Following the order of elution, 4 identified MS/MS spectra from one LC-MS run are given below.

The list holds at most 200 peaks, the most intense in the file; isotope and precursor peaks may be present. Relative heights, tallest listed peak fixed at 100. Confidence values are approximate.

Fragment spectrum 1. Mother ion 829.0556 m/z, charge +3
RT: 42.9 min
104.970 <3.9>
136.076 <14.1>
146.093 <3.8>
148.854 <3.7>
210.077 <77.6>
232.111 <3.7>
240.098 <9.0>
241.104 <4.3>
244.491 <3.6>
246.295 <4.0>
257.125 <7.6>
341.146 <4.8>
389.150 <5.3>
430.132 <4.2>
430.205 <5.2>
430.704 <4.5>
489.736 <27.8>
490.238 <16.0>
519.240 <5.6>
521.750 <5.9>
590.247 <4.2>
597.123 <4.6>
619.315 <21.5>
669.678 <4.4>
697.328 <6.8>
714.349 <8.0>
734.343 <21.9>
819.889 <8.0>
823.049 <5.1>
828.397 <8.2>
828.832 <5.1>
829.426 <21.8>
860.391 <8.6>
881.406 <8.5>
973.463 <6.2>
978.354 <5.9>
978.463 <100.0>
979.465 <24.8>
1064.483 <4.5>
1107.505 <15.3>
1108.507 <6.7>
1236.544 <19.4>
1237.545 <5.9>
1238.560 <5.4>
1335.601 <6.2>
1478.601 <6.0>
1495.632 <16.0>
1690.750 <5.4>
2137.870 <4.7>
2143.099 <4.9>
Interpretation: EWRNKYIC(+57.02)VEEPFDGTNTAR, probability 90%
Annotated peaks: Imm-Y at 136.076 | int C(+57.02)VE at 389.150 | y9 2+ at 489.736 | y9 2+ 13C at 490.238 | y6 at 619.315 | y7 at 734.343 | precursor-H2O 3+ at 823.049 | y8 at 881.406 | y9 at 978.463 | y9 13C at 979.465 | y10 at 1107.505 | y10 13C at 1108.507 | y11 at 1236.544 | y11 13C at 1237.545 | y12 at 1335.601 | y13-NH3 at 1478.601 | y13 at 1495.632

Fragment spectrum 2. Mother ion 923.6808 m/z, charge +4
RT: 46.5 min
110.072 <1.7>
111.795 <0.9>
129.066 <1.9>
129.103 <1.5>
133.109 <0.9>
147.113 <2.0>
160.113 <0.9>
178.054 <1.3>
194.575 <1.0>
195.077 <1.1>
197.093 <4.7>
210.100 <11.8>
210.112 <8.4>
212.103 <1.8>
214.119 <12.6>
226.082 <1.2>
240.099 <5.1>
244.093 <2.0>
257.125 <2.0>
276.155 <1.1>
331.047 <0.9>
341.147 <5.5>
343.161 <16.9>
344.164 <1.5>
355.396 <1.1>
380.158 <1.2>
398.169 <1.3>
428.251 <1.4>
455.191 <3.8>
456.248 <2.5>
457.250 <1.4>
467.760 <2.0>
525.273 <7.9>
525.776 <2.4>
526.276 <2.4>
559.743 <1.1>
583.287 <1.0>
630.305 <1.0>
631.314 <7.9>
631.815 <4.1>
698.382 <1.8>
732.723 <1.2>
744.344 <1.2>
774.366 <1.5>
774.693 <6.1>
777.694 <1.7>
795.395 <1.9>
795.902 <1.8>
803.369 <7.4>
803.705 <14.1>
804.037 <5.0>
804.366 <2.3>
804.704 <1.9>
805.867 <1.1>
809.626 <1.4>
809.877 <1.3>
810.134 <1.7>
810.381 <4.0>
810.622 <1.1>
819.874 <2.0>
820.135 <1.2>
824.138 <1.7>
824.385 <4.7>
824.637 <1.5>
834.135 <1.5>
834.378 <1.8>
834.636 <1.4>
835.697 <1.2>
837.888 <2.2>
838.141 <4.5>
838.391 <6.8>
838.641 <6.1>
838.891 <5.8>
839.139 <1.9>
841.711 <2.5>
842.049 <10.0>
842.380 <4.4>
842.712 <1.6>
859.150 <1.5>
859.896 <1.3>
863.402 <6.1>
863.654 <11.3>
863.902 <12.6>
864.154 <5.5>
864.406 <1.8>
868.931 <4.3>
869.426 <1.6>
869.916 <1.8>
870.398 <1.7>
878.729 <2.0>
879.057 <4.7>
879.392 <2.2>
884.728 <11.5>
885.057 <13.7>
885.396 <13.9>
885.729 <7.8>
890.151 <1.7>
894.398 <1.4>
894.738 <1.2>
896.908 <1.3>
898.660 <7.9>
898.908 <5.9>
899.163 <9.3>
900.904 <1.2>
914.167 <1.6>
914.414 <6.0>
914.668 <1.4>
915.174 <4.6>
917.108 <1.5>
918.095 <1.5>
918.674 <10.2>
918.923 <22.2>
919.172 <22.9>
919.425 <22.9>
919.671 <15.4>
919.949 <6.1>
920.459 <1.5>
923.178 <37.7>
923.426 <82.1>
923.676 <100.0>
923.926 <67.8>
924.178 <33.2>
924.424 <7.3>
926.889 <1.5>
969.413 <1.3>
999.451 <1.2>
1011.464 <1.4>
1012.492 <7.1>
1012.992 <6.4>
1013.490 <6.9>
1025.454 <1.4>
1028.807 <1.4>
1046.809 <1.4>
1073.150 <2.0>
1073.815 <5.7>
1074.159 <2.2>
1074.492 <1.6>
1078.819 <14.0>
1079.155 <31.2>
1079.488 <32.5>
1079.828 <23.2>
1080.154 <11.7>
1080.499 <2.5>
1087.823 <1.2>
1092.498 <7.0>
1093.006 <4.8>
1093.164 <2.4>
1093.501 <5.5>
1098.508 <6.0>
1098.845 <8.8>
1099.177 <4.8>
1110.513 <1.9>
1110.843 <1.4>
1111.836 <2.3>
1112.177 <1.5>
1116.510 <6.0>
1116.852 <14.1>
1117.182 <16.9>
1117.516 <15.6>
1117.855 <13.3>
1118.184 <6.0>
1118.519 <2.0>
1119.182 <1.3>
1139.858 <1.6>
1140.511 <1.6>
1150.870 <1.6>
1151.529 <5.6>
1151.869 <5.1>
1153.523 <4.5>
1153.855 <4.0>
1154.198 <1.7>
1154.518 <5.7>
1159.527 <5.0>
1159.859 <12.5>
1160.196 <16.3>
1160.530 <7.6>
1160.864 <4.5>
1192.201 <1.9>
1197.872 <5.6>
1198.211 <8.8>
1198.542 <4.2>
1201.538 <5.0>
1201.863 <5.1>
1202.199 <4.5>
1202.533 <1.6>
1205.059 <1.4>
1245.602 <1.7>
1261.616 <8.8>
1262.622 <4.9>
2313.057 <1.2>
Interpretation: (+43.01)-IEGNVNEIKEDSHC(+57.02)GETFTQVPDDRLNFQEK, probability 90%
Annotated peaks: Imm-H at 110.072 | a1 at 129.103 | y1 at 147.113 | y2 at 276.155 | b3 at 343.161 | b3 13C at 344.164 | int VNEI at 456.248 | int VNEI 13C at 457.250 | y7 2+ at 467.760 | y8 2+ at 525.273 | y8 2+ 13C at 525.776 | y8 2+ 13C2 at 526.276 | y10 2+ at 631.314 | y10 2+ 13C at 631.815 | y19 3+ at 774.366 | y13 2+ at 795.395 | y13 2+ 13C at 795.902 | y20 3+ at 803.369 | y20 3+ 13C at 803.705 | y20 3+ 13C2 at 804.037 | y20 3+ 13C3 at 804.366 | y28 4+ at 838.141 | y28 4+ 13C at 838.391 | y28 4+ 13C2 at 838.641 | y28 4+ 13C3 at 838.891 | y21 3+ at 841.711 | y14 2+ at 868.931 | y14 2+ 13C at 869.426 | y22 3+ at 884.728 | y22 3+ 13C at 885.057 | y22 3+ 13C2 at 885.396 | y22 3+ 13C3 at 885.729 | precursor-H2O 4+ at 919.172 | precursor-H2O 4+ 13C at 919.425 | precursor-H2O 4+ 13C2 at 919.671 | precursor 4+ at 923.676 | precursor 4+ 13C at 923.926 | precursor 4+ 13C2 at 924.178 | precursor 4+ 13C3 at 924.424 | b17-H2O 2+ at 969.413 | y17 2+ at 1012.492 | y17 2+ 13C at 1012.992 | y17 2+ 13C2 at 1013.490 | y27 3+ at 1079.155 | y27 3+ 13C at 1079.488 | y27 3+ 13C2 at 1079.828 | y27 3+ 13C3 at 1080.154 | y18 2+ at 1092.498 | y18 2+ 13C at 1093.006 | y18 2+ 13C2 at 1093.501 | y10 at 1261.616 | y10 13C at 1262.622

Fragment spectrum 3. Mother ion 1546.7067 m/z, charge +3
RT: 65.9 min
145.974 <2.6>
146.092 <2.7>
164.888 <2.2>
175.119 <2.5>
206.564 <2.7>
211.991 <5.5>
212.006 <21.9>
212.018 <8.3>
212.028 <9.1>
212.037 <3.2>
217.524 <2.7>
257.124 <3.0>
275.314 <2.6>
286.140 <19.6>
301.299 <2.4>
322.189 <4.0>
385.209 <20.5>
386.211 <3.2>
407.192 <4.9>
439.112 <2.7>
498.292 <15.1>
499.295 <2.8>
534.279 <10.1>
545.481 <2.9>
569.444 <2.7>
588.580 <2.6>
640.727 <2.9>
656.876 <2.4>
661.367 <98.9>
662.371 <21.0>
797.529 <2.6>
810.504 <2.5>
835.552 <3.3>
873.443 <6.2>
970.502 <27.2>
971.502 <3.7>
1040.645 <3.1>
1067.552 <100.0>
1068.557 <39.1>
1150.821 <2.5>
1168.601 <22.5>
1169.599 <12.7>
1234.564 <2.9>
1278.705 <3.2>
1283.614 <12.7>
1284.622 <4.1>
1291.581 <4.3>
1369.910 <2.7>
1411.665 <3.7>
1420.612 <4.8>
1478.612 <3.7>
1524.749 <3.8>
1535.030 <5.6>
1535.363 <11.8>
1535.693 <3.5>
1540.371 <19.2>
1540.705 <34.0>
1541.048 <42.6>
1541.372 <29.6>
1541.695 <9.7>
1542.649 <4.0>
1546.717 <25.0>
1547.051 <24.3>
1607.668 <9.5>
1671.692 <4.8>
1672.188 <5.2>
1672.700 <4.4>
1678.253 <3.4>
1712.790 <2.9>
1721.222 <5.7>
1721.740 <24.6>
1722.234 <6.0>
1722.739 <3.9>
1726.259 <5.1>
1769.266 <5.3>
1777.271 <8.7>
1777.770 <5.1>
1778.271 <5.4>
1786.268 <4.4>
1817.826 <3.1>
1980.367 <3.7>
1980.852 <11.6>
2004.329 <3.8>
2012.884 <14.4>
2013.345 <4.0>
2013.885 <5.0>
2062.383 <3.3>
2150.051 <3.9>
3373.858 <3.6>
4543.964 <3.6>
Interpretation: AQEKDGIVIVKVEEEDEEDHM(+15.99)WGQDSTLQDTPPPDPEIFR, probability 90%
Annotated peaks: y1 at 175.119 | int DGI at 286.140 | y2 at 322.189 | int DGIV at 385.209 | int DGIV 13C at 386.211 | int PPPD at 407.192 | y9 2+ at 534.279 | y5 at 661.367 | y5 13C at 662.371 | y7 at 873.443 | y8 at 970.502 | y8 13C at 971.502 | y9 at 1067.552 | y9 13C at 1068.557 | y10 at 1168.601 | y10 13C at 1169.599 | y11 at 1283.614 | y11 13C at 1284.622 | y12 at 1411.665 | y13 at 1524.749 | precursor 3+ at 1546.717 | precursor 3+ 13C at 1547.051 | b29 2+ at 1678.253 | b31-H2O 2+ at 1777.271 | b31-H2O 2+ 13C at 1777.770 | b31-H2O 2+ 13C2 at 1778.271 | b35-H2O 2+ at 1980.367 | b35-NH3 2+ at 1980.852

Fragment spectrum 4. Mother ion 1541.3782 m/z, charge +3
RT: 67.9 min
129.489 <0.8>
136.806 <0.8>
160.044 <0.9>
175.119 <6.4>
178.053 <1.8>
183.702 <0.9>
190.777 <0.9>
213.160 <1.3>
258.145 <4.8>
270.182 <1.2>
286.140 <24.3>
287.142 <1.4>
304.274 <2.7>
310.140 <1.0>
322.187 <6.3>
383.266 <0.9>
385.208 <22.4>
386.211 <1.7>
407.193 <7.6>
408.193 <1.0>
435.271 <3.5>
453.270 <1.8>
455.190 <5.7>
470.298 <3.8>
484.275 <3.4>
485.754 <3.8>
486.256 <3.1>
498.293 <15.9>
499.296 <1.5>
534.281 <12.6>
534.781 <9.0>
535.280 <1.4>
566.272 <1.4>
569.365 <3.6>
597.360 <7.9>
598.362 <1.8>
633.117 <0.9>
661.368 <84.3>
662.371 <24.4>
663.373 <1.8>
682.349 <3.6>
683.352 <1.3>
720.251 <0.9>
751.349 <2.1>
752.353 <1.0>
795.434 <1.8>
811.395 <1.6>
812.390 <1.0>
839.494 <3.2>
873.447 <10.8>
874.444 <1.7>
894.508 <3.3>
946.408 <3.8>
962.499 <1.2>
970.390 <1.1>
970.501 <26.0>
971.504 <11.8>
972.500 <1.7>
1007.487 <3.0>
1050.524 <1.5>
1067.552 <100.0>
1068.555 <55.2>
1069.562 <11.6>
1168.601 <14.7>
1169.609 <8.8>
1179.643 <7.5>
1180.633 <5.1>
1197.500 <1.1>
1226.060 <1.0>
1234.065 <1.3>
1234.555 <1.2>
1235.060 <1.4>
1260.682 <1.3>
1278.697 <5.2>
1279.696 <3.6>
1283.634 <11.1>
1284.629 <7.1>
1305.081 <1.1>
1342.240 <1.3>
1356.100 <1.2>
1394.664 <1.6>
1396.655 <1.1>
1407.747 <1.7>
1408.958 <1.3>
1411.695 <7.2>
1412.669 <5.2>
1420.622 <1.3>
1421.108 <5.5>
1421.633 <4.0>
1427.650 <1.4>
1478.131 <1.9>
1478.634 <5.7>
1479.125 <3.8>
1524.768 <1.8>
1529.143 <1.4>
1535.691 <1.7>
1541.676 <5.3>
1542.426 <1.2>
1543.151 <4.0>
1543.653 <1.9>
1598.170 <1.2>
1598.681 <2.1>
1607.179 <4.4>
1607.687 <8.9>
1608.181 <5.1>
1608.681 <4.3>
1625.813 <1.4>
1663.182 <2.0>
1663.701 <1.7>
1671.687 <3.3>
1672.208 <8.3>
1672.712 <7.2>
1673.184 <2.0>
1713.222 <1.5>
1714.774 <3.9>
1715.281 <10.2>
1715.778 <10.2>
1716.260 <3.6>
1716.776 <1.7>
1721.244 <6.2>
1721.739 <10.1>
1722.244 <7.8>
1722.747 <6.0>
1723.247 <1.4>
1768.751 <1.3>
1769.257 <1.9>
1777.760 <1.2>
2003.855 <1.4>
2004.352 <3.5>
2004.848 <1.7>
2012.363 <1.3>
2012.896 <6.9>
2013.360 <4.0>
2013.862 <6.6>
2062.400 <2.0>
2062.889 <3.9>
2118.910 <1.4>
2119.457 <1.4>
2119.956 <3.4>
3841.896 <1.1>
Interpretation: AQEKDGIVIVKVEEEDEEDHMWGQDSTLQDTPPPDPEIFR, probability 90%
Annotated peaks: y1 at 175.119 | int IV at 213.160 | int EK at 258.145 | int GIV at 270.182 | int DGI at 286.140 | int DGI 13C at 287.142 | int PPD at 310.140 | y2 at 322.187 | int GIVI at 383.266 | int DGIV at 385.208 | int DGIV 13C at 386.211 | int PPPD at 407.193 | int PPPD 13C at 408.193 | y3 at 435.271 | y8 2+ at 485.754 | int KVEE at 486.256 | y9 2+ at 534.281 | y9 2+ 13C at 534.781 | y9 2+ 13C2 at 535.280 | y5 at 661.368 | y5 13C at 662.371 | y5 13C2 at 663.373 | y7 at 873.447 | y7 13C at 874.444 | y8 at 970.501 | y8 13C at 971.504 | y8 13C2 at 972.500 | y9-NH3 at 1050.524 | y9 at 1067.552 | y9 13C at 1068.555 | y9 13C2 at 1069.562 | y10 at 1168.601 | y10 13C at 1169.609 | y21 2+ at 1234.065 | y11 at 1283.634 | y11 13C at 1284.629 | y23 2+ at 1356.100 | y12-NH3 at 1394.664 | y12 at 1411.695 | y24 2+ at 1420.622 | y25 2+ at 1478.131 | y25 2+ 13C at 1478.634 | y25 2+ 13C2 at 1479.125 | y13 at 1524.768 | y27-H2O 2+ at 1598.170 | y27-H2O 2+ 13C at 1598.681 | y27 2+ at 1607.179 | y27 2+ 13C at 1607.687 | y27 2+ 13C2 at 1608.181 | y27 2+ 13C3 at 1608.681 | y14 at 1625.813 | y28-NH3 2+ at 1663.182 | y28 2+ at 1671.687 | y29 2+ at 1721.244 | y29 2+ 13C at 1721.739 | y29 2+ 13C2 at 1722.244 | y29 2+ 13C3 at 1722.747

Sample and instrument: The specimen is from Homo sapiens. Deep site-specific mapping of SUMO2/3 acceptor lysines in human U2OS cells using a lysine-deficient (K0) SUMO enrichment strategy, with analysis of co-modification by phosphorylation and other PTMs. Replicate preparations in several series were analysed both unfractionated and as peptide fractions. Sample details: strain: U2OS; material: cells; method: Q Exactive HF; fraction: F2. The experiment used HCD for fragmentation.